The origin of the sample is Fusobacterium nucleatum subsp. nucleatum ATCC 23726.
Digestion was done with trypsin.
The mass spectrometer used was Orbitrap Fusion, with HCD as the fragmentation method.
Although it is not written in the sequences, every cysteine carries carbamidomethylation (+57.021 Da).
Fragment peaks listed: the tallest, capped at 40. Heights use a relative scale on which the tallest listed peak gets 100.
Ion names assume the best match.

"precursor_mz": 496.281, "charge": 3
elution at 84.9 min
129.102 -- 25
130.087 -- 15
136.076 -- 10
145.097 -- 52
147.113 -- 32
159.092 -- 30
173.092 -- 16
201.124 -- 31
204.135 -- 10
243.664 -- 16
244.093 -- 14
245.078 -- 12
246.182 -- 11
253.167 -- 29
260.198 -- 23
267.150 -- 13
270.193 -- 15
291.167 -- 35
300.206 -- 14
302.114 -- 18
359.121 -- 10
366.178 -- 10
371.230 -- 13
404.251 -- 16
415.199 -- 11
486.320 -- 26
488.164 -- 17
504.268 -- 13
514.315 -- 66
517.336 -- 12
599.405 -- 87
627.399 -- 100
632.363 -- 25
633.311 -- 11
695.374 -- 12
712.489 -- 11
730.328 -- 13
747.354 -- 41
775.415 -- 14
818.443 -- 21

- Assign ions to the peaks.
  [(147.113, "y1 +K"), (260.198, "y2 +L"), (504.268, "y4 +DE"), (633.311, "y5 +E"), (747.354, "y6 +N"), (270.193, "b2 +IR"), (514.315, "b4 +PF"), (627.399, "b5 +L"), (129.102, "y1-H2O"), (130.087, "y1-NH3"), (371.230, "y3-H2O"), (730.328, "y6-NH3"), (253.167, "b2-NH3"), (486.320, "a4"), (599.405, "a5"), (359.121, "NED internal"), (488.164, "NEDE internal")]

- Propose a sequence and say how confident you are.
  IRPFLINEDELK
Posterior probability: 0.99

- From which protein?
  Pyruvate:ferredoxin (Flavodoxin) oxidoreductase (nifJ, A0A3P1VZP4), residues 715 to 726.

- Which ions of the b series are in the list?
  b2, b4 and b5.